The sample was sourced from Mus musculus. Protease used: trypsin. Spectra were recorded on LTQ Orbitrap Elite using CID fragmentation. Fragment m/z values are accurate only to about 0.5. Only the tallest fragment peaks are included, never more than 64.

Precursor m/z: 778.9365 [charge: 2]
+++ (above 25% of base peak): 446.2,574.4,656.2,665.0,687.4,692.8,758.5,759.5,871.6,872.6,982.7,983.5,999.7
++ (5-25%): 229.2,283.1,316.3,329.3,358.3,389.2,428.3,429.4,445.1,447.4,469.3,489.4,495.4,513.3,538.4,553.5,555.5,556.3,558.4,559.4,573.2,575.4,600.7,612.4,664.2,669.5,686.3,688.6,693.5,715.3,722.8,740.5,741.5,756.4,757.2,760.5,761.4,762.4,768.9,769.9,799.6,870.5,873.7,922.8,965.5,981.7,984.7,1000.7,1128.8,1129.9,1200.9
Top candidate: LDEAEQLALKGGK[Carbamidomethyl]K [doubtful] or LDEAEQIALKGGK[Carbamidomethyl]K [doubtful] or LDEAEQLALK[Carbamidomethyl]GGKK [doubtful]
Observed mass: 1555.858 Da
Interpreted peaks for the leading candidate:
758.5 y7
871.6 y8
665.0 y12++
687.4 y6
574.4 y5
446.2 y4
759.5 y7 13C
999.7 y9
872.6 y8 13C
983.5 b9
686.3 b6
870.5 b8
769.9 p-H2O++
389.2 y3
1000.7 y9 13C
556.3 y5-H2O or b10++
575.4 y5 13C
688.6 y6 13C
1128.8 y10
358.3 b3
558.4 b5
1129.9 y10 13C
984.7 b9 13C
229.2 b2
965.5 b9-H2O
669.5 y6-H2O
447.4 y4 13C